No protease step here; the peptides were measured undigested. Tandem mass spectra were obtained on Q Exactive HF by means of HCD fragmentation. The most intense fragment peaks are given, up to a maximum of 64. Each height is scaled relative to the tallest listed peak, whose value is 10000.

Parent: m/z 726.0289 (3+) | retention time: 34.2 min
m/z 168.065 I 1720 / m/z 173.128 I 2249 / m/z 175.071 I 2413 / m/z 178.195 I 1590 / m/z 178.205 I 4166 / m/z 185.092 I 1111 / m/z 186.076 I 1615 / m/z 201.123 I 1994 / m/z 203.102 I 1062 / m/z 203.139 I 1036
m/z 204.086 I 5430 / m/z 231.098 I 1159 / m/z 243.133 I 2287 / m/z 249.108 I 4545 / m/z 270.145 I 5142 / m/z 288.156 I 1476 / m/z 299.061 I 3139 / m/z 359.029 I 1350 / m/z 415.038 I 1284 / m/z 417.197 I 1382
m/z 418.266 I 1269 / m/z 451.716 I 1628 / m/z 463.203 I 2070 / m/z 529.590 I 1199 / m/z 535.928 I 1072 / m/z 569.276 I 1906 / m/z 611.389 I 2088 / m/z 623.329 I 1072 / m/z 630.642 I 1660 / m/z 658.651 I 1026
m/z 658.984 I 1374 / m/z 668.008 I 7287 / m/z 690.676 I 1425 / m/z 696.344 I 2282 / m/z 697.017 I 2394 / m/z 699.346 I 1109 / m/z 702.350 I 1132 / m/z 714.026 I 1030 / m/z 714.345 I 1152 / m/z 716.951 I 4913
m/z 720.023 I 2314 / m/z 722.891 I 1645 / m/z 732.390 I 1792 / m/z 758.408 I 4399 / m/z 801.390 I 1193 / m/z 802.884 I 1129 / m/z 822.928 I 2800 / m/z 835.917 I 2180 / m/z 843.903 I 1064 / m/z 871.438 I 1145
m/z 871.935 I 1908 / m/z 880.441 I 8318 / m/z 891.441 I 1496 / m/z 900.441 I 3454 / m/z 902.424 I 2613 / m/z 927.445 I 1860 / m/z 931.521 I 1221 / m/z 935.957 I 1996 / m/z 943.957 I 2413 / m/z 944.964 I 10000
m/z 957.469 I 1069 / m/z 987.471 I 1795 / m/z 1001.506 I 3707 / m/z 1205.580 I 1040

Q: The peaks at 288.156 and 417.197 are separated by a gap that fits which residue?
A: It works out to 129.041, which fits glutamate (E) (residue mass 129.043).

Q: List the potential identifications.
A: SSLEDEAAKAQDKANAEKSLA (99%)

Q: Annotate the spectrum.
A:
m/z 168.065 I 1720 n/a / m/z 173.128 I 2249 n/a / m/z 175.071 I 2413 b2 / m/z 178.195 I 1590 n/a / m/z 178.205 I 4166 n/a / m/z 185.092 I 1111 n/a / m/z 186.076 I 1615 n/a / m/z 201.123 I 1994 y4-NH3^2 / m/z 203.102 I 1062 n/a / m/z 203.139 I 1036 y2
m/z 204.086 I 5430 n/a / m/z 231.098 I 1159 n/a / m/z 243.133 I 2287 internal-LE / m/z 249.108 I 4545 n/a / m/z 270.145 I 5142 b3-H2O / m/z 288.156 I 1476 b3 / m/z 299.061 I 3139 n/a / m/z 359.029 I 1350 n/a / m/z 415.038 I 1284 n/a / m/z 417.197 I 1382 b4
m/z 418.266 I 1269 y4 / m/z 451.716 I 1628 n/a / m/z 463.203 I 2070 n/a / m/z 529.590 I 1199 n/a / m/z 535.928 I 1072 n/a / m/z 569.276 I 1906 n/a / m/z 611.389 I 2088 n/a / m/z 623.329 I 1072 y12^2 / m/z 630.642 I 1660 n/a / m/z 658.651 I 1026 n/a
m/z 658.984 I 1374 n/a / m/z 668.008 I 7287 y19^3 / m/z 690.676 I 1425 n/a / m/z 696.344 I 2282 n/a / m/z 697.017 I 2394 y20^3 / m/z 699.346 I 1109 n/a / m/z 702.350 I 1132 n/a / m/z 714.026 I 1030 n/a / m/z 714.345 I 1152 n/a / m/z 716.951 I 4913 n/a
m/z 720.023 I 2314 p-H2O^3 / m/z 722.891 I 1645 y14^2 / m/z 732.390 I 1792 y7 / m/z 758.408 I 4399 y15^2 / m/z 801.390 I 1193 n/a / m/z 802.884 I 1129 n/a / m/z 822.928 I 2800 y16^2 / m/z 835.917 I 2180 n/a / m/z 843.903 I 1064 n/a / m/z 871.438 I 1145 y17-H2O^2
m/z 871.935 I 1908 y17-NH3^2 / m/z 880.441 I 8318 y17^2 / m/z 891.441 I 1496 n/a / m/z 900.441 I 3454 n/a / m/z 902.424 I 2613 n/a / m/z 927.445 I 1860 n/a / m/z 931.521 I 1221 y9 / m/z 935.957 I 1996 y18-H2O^2 / m/z 943.957 I 2413 b18^2 / m/z 944.964 I 10000 y18^2
m/z 957.469 I 1069 n/a / m/z 987.471 I 1795 b19^2 / m/z 1001.506 I 3707 y19^2 / m/z 1205.580 I 1040 n/a